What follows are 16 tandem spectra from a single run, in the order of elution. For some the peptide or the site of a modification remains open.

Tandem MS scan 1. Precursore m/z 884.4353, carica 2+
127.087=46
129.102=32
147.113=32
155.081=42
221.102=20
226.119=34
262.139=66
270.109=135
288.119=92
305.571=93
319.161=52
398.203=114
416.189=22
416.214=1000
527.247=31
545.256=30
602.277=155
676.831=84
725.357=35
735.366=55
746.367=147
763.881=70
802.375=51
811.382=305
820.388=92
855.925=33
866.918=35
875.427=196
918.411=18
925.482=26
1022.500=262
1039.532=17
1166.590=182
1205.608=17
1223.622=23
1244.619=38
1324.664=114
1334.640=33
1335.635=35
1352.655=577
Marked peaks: no assignments
Match: no peptide assigned
Observed mass: 1766.856 Da

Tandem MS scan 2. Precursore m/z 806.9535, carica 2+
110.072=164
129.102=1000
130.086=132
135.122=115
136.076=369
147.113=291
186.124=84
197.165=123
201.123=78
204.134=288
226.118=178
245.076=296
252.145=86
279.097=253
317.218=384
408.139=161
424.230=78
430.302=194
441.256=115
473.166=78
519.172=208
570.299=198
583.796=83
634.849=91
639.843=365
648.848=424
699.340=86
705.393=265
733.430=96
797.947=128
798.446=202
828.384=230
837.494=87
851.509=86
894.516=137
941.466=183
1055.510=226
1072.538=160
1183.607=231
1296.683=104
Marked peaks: y1 (147.113), y1-H2O (129.102), y1-NH3 (130.086), precursor-H2O 2+ (797.947), precursor-NH3 2+ (798.446)
Match: KIEDEQAIGIQLQK
Est. probability: 60%
Competing matches: anything else - 40%
Observed mass: 1611.892 Da

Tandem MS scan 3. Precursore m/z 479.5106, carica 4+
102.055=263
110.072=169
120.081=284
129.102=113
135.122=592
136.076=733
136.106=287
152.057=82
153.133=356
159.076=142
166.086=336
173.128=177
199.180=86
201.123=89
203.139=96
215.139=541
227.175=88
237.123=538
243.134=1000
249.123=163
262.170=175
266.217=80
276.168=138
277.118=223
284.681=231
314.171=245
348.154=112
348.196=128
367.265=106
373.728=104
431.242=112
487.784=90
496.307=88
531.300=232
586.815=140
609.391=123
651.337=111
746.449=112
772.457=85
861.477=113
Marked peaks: y1 (153.133), y2 (266.217), y3 (367.265), y4 (496.307), y5 (609.391), y6 (746.449), y6 2+ (373.728), y7 (861.477), y7 2+ (431.242), y8 2+ (487.784), y9 2+ (531.300), y1-H2O (135.122), y1-NH3 (136.106), y10-H2O 2+ (586.815), y11-H2O 2+ (651.337), E immonium (102.055), H immonium (110.072), Y immonium (136.076)
Match: IK(+6.02)NAYEESLDHLETLK(+6.02)
Est. probability: 99%
Monoisotopic mass: 1914.0137 Da
Cleavages seen: 9 of 15
Observed mass: 1914.013 Da
Stretches of unproven order: I1-E7

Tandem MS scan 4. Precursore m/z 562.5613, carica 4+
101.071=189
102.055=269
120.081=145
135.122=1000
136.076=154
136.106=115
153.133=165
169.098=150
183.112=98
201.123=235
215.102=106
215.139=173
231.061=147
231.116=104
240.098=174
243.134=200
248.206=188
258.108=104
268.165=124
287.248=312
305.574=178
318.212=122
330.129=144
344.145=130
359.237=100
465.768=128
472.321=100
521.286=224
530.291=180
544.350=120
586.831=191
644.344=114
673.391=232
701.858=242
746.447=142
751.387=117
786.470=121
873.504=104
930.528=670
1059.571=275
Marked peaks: y1 (153.133), y2 (287.248), y4 (544.350), y5 (673.391), y6 (786.470), y7 (873.504), y8 (930.528), y8 2+ (465.768), y9 (1059.571), y9 2+ (530.291), y10 2+ (586.831), y11 2+ (644.344), y12 2+ (701.858), y13 2+ (751.387), b2 (248.206), b6 (746.447), y1-H2O (135.122), y1-NH3 (136.106), y9-H2O 2+ (521.286), b4-H2O (472.321), internal-SL-H2O (183.112), internal-SL (201.123), internal-VD (215.102), internal-LE-CO (215.139), internal-DD (231.061), internal-EQ-H2O (240.098), internal-LE (243.134), internal-EQ (258.108), internal-VDD (330.129), internal-DDL (344.145), Q immonium (101.071), E immonium (102.055)
Match: IK(+6.02)LEQQVDDLEGSLEQEK(+6.02)K(+6.02)
Est. probability: 99%
Monoisotopic mass: 2246.2140 Da
Cleavages seen: 13 of 18
Observed mass: 2246.216 Da
Stretches of unproven order: I1-K2, L3-Q6, Q16-E17

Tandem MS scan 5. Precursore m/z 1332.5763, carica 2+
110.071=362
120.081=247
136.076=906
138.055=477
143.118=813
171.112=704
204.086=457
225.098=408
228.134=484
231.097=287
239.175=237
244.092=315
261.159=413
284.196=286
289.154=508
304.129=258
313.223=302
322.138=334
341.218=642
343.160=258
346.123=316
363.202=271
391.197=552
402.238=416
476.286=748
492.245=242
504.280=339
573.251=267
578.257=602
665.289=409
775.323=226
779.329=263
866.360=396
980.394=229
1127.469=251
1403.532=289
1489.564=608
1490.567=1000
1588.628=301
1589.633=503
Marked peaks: y5 (578.257), y6 (665.289), y7 (779.329), y8 (866.360), y9 (980.394), y10 (1127.469), y13 (1489.564), y14 (1588.628), b2 (171.112), b3 (284.196), b4 (341.218), b5 (504.280), a2 (143.118), a4 (313.223), a5 (476.286), internal-SH (225.098), internal-QV (228.134), internal-TE (231.097), internal-DQ (244.092), internal-GYT-H2O (304.129), internal-GYT (322.138), internal-DQV (343.160), internal-TED (346.123), H immonium (110.071), F immonium (120.081), Y immonium (136.076), y13 M+1 (1490.567), y14 M+1 (1589.633)
Match: GILGYTEDQVVSC(+57.02)DFNSNSHSSTF
Est. probability: 99%
Monoisotopic mass: 2663.1446 Da
Cleavages seen: 12 of 23
Observed mass: 2663.138 Da
Stretches of unproven order: G1-I2, T6-V10, S12-D14, H20-F24

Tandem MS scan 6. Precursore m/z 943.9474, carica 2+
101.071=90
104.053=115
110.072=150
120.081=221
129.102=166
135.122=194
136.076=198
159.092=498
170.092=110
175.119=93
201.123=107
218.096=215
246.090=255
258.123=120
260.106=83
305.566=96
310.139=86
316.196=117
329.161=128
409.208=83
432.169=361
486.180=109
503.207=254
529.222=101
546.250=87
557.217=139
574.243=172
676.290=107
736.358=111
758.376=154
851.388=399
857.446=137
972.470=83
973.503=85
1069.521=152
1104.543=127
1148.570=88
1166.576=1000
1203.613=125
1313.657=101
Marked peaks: y2 (316.196), y7 (758.376), y8 (857.446), y9 (972.470), y10 (1069.521), y11 (1166.576), y12 (1313.657), b2 (246.090), b3 (432.169), b4 (503.207), b5 (574.243), y1-H2O (135.122), y11-H2O (1148.570), b4-NH3 (486.180), b5-NH3 (557.217), a2 (218.096), a5 (546.250), internal-WA (258.123), internal-PPD (310.139), internal-WAA (329.161), internal-PPDV (409.208), M immonium (104.053), F immonium (120.081), Y immonium (136.076), W immonium (159.092)
Match: NMWAAFPPDVGGNVDYK(+6.02)
Est. probability: 99%
Monoisotopic mass: 1885.8764 Da
Cleavages seen: 10 of 16
Observed mass: 1885.880 Da
Stretches of unproven order: N1-M2, G11-D15, Y16-K17

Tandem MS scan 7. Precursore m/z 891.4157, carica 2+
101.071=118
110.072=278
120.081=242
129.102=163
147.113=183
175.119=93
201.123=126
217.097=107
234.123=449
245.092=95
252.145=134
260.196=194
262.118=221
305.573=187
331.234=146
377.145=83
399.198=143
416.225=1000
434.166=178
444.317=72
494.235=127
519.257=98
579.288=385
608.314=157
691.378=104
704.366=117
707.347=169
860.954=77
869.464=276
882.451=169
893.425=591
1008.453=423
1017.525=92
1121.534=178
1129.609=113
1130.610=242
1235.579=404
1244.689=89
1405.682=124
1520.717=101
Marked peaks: y1 (175.119), y4 (416.225), y5 (579.288), y6 (707.347), y7 (893.425), y8 (1008.453), y9 (1121.534), y10 (1235.579), y12 (1405.682), y13 (1520.717), b2 (262.118), b3 (377.145), b4 (434.166), y4-NH3 (399.198), b2-NH3 (245.092), a2 (234.123), Q immonium (101.071), F immonium (120.081)
Match: NFDGLNLDWQYPGSR
Est. probability: 99%
Monoisotopic mass: 1780.8169 Da
Cleavages seen: 11 of 14
Observed mass: 1780.817 Da
Stretches of unproven order: N1-F2, P12-S14

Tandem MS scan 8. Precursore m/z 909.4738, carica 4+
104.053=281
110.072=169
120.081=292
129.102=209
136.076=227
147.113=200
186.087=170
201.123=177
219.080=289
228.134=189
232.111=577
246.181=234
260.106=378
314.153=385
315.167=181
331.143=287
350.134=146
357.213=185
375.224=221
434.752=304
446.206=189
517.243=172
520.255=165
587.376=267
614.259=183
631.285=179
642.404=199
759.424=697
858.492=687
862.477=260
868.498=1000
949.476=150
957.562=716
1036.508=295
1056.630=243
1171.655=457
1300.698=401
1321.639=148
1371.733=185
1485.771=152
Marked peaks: y6 (642.404), y8 (868.498), y8 2+ (434.752), b2 (260.106), b3 (331.143), b6 (631.285), b6-NH3 (614.259), a2 (232.111), internal-QSV (315.167), M immonium (104.053), H immonium (110.072), Y immonium (136.076)
Match: C(+57.02)VASNVYGMAQSVVNLSVHGPPTVSVLPEGPVHVK(+6.02)
Est. probability: 60%
Competing matches: anything else - 40%
Observed mass: 3633.866 Da

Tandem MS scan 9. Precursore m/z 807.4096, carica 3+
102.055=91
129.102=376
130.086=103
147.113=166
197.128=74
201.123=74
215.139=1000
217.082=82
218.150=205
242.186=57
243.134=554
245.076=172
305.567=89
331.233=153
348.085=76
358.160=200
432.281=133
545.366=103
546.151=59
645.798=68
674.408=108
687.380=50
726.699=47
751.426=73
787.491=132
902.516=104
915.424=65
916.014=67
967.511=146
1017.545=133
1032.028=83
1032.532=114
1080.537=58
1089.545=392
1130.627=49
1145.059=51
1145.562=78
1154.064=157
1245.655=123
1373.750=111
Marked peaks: y1 (147.113), y2 (218.150), y3 (331.233), y4 (432.281), y5 (545.366), y6 (674.408), y7 (787.491), y8 (902.516), y9 (1017.545), y10 (1130.627), y11 (1245.655), y12 (1373.750), y12 2+ (687.380), y13 2+ (751.426), y17 2+ (967.511), y18 2+ (1032.028), y19 2+ (1089.545), y19 3+ (726.699), y20 2+ (1154.064), b2 (243.134), b3 (358.160), b11 2+ (645.798), y1-H2O (129.102), y1-NH3 (130.086), y2-NH3 (201.123), y19-H2O 2+ (1080.537), y20-H2O 2+ (1145.059), y20-NH3 2+ (1145.562), a2 (215.139), internal-SE (217.082), internal-LK (242.186), internal-ED (245.076), internal-DEC (348.085), E immonium (102.055), y18 2+ M+1 (1032.532)
Match: LEDECSELKKDIDDLELTLAK
Est. probability: 99%
Monoisotopic mass: 2419.2040 Da
Cleavages seen: 17 of 20
Observed mass: 2419.207 Da
Stretches of unproven order: C5-L8

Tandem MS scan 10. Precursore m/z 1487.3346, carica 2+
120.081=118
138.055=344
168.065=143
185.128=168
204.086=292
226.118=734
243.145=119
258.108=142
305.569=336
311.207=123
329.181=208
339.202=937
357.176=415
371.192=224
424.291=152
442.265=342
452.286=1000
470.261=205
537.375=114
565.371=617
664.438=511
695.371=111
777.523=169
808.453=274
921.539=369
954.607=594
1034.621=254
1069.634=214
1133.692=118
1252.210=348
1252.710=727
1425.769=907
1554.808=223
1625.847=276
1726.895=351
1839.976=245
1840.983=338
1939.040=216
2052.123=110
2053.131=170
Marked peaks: y9 (954.607), y10 (1069.634), y14 (1425.769), y15 (1554.808), y16 (1625.847), y17 (1726.895), y18 (1839.976), y19 (1939.040), y20 (2052.123), y24 2+ (1252.210), b2 (185.128), b4 (371.192), b5 (470.261), b7 (695.371), b8 (808.453), b9 (921.539), b10 (1034.621), b11 (1133.692), a5 (442.265), internal-AEG (258.108), internal-PQL (339.202), internal-AEGV (357.176), internal-PQLL (452.286), internal-PQLLI (565.371), internal-PQLLIV (664.438), y24 2+ M+1 (1252.710), y18 M+1 (1840.983), y20 M+1 (2053.131)
Match: IAEGVPQLLIVLTAEPSGDDVRGPSVVLK at M+1
Est. probability: 99%
Monoisotopic mass: 2971.6594 Da
Cleavages seen: 14 of 28
Observed mass: 2972.655 Da (M+1 peak)
Stretches of unproven order: I1-A2, E3-G4, P6-Q7, P16-D19, V21-K29

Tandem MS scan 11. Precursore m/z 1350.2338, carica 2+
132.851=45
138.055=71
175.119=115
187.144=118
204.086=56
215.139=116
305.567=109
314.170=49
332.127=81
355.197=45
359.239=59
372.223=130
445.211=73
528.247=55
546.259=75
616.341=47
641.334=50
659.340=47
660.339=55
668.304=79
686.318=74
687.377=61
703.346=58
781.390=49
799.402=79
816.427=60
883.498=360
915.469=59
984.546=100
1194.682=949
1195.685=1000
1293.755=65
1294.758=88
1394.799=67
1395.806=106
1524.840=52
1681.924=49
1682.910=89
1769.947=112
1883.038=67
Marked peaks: y1 (175.119), y3 (359.239), y5 (616.341), y6 (687.377), y8 (883.498), y9 (984.546), y11 (1194.682), y12 (1293.755), y13 (1394.799), y16 (1681.924), b2 (215.139), a2 (187.144), internal-AEI (314.170), internal-MAE (332.127), internal-MAEI (445.211), y11 M+1 (1195.685), y12 M+1 (1294.758), y13 M+1 (1395.806)
Match: TLRMAEILSGTETVPLTPVAQEALR at M+3
Est. probability: 90%
Monoisotopic mass: 2695.4579 Da
Cleavages seen: 11 of 24
Observed mass: 2698.453 Da (M+3 peak)
Stretches of unproven order: T1-L2, R3-S9, G10-E12, P15-L16, P18-V19, Q21-E22, A23-L24

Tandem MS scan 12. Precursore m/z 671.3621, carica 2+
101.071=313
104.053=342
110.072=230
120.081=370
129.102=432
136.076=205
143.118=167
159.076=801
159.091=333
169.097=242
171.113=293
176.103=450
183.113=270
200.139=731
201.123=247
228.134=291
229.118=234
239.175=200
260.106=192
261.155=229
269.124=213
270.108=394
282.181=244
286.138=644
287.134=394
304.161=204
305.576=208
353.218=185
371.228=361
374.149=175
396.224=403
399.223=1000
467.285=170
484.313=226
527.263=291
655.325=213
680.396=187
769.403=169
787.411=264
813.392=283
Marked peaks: y1 (176.103), y2 (304.161), b2 (171.113), b4 (399.223), b7 (680.396), y1-NH3 (159.076), y2-NH3 (287.134), y7-NH3 (813.392), a2 (143.118), a4 (371.228), internal-LPA (282.181), internal-GLD (286.138), internal-NMQ (374.149), internal-PALN (396.224), internal-PALNM (527.263), internal-PALNMQ (655.325), Q immonium (101.071), M immonium (104.053)
Match: IGLDLPALNMQR(+0.98)
Est. probability: 40%
Competing matches: anything else - 60%
Observed mass: 1340.710 Da

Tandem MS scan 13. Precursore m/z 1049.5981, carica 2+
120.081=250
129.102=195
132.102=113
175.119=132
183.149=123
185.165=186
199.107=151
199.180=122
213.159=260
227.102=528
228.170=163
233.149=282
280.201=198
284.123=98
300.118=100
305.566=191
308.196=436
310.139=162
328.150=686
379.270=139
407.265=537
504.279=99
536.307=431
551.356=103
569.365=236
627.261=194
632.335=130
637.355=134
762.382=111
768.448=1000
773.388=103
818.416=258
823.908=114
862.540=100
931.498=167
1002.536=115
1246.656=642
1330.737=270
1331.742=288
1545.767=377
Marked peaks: y1 (132.102), y2 (233.149), y7 (768.448), b2 (213.159), b5 (569.365), b8 (862.540), b12 (1330.737), b5-H2O (551.356), a2 (185.165), internal-PPI (308.196), internal-PPIV (407.265), internal-PPIVE (536.307), internal-PPIVET (637.355), F immonium (120.081), b12 M+1 (1331.742)
Match: VIVKEPPVFSSFPPIVETL
Est. probability: 90%
Monoisotopic mass: 2097.1762 Da
Cleavages seen: 6 of 18
Observed mass: 2097.182 Da
Stretches of unproven order: V1-I2, V3-E5, P6-V8, F9-F12, P13-E17

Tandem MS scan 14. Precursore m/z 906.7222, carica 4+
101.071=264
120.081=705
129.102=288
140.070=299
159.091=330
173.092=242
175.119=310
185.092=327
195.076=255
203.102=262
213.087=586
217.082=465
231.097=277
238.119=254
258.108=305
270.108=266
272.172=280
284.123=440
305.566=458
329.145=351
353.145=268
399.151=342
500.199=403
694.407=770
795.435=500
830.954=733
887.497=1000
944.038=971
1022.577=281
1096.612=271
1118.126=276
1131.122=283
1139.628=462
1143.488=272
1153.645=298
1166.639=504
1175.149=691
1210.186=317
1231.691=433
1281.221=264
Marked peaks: y1 (175.119), y11 2+ (694.407), y13 2+ (795.435), y14 2+ (830.954), y15 2+ (887.497), y16 2+ (944.038), b2 (231.097), b2-H2O (213.087), b3-H2O (284.123), b4-H2O (399.151), b5-H2O (500.199), b11-H2O (1143.488), a2 (203.102), internal-TA (173.092), internal-DT (217.082), internal-EQ (258.108), internal-AEQ (329.145), Q immonium (101.071), F immonium (120.081)
Match: ETADTDTAEQVIASFRILASDKPYILAEELRR at M+2
Est. probability: 45%
Competing matches: ETADTDTAEQ(+0.98)VIASFRILASDKPYILAEELRR at M+1 - 15%; anything else - 40%
Observed mass: 3622.860 Da (M+2 peak)

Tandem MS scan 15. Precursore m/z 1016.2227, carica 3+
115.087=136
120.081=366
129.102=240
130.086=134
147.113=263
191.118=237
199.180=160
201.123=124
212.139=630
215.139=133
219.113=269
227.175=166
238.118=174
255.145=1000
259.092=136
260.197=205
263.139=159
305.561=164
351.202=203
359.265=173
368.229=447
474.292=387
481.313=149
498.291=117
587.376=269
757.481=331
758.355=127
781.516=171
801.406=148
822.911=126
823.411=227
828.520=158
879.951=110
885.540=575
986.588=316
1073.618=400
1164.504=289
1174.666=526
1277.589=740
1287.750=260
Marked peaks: y1 (147.113), y2 (260.197), y3 (359.265), y4 (474.292), y5 (587.376), y7 (757.481), y8 (828.520), y9 (885.540), y10 (986.588), y11 (1073.618), y12 (1174.666), y13 (1287.750), b2 (219.113), b10 (1164.504), b11 (1277.589), y1-H2O (129.102), y1-NH3 (130.086), a2 (191.118), internal-LL-CO (199.180), internal-LT (215.139), internal-LL (227.175), internal-EE (259.092), F immonium (120.081)
Match: AFEEESVEKDIPRLLLTSTGAGIIDVIK at M+3
Est. probability: 99%
Monoisotopic mass: 3042.6489 Da
Cleavages seen: 15 of 27
Observed mass: 3045.646 Da (M+3 peak)
Stretches of unproven order: A1-F2, E3-D10, P12-L15, G22-I23

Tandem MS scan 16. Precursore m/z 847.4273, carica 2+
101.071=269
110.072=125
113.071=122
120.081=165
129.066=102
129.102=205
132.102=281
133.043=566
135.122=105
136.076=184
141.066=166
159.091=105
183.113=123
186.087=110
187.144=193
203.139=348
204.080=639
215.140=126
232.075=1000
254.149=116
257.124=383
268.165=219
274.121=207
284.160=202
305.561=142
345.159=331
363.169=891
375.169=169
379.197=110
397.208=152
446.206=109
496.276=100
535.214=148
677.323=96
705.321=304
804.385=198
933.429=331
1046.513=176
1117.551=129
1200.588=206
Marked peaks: y1 (132.102), y2 (203.139), y3 (363.169), b2 (129.066), b3 (257.124), b5 (535.214), b7 (705.321), b8 (804.385), b9 (933.429), b10 (1046.513), b11 (1117.551), y3-H2O (345.159), b12-H2O (1200.588), a2 (101.071), a7 (677.323), internal-GQ (186.087), internal-TI-CO (187.144), internal-C(+57.02)A-CO (204.080), internal-TI (215.140), internal-C(+57.02)A (232.075), internal-IC(+57.02) (274.121), internal-TIC(+57.02) (375.169), internal-ATIC(+57.02) (446.206), C(cam) immonium (133.043), Y immonium (136.076)
Match: AGQYDGLVELATIC(+57.02)AL
Est. probability: 99%
Monoisotopic mass: 1692.8393 Da
Cleavages seen: 11 of 15
Observed mass: 1692.840 Da
Stretches of unproven order: A1-G2, Y4-D5, G6-L7, T12-I13

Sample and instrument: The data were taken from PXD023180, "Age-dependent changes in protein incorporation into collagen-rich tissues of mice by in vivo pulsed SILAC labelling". Species: Mus musculus. Sample conditions: treatment: pulsed SILAC heavy lysine diet. Protease for the digest: trypsin. Fragmentation by HCD.